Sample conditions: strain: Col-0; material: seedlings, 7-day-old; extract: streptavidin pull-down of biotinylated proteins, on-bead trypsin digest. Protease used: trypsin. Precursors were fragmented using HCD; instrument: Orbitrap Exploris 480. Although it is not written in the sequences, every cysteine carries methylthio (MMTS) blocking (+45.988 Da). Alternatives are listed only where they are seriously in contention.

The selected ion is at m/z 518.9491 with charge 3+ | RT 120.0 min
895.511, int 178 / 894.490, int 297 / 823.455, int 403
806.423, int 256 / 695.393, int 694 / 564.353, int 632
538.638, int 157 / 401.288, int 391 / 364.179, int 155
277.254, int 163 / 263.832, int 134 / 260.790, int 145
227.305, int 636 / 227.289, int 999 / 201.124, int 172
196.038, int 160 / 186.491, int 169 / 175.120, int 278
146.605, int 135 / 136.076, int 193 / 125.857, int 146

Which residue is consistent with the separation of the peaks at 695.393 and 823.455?
Here the gap is 128.062, a match for glutamine (Q) with its residue mass of 128.059.

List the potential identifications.
VTAFEIAQMYILR
Est. probability: 99%
Runners-up: none

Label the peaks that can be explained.
136.08 (Imm-Y), 175.12 (y1), 201.12 (b2), 401.29 (y3), 564.35 (y4), 695.39 (y5), 806.42 (y6-NH3), 823.46 (y6), 894.49 (y7)